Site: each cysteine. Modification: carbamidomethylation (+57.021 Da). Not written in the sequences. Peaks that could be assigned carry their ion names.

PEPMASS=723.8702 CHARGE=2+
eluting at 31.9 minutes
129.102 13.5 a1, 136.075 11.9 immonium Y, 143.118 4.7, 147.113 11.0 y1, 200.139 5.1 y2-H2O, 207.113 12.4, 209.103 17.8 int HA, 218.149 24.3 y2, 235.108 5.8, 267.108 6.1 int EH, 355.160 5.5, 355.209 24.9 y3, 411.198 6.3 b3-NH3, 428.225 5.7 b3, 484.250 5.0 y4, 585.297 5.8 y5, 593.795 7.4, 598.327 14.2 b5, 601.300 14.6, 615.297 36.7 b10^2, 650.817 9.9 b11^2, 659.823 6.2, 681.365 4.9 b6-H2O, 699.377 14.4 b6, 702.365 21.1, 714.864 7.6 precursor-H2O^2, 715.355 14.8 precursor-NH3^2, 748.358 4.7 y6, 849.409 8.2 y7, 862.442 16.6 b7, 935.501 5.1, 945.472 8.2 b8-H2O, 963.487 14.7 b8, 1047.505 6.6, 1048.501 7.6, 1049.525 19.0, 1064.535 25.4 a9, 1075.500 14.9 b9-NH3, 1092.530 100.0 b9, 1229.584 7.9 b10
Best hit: [Carbamyl]-IRDAVTYTEHAK (prob. 0.99)
Formula: C62H99N19O21; Monoisotopic mass: 1445.7263 Da; Precursor mass error: -0.3 ppm; Explained intensity: 79%; Protein: Histone H4 (H4C1, P62805); Organism: Homo sapiens; Precursor neutral mass: 1445.726 Da

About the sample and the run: This one is from Homo sapiens. Experimental condition: clinical group: histologically normal; time: fetal; material: testis; extract: basic reversed-phase peptide fractionation; method: basic reversed-phase fractionation, LTQ Orbitrap Elite; fraction: 26. Frag. method: HCD.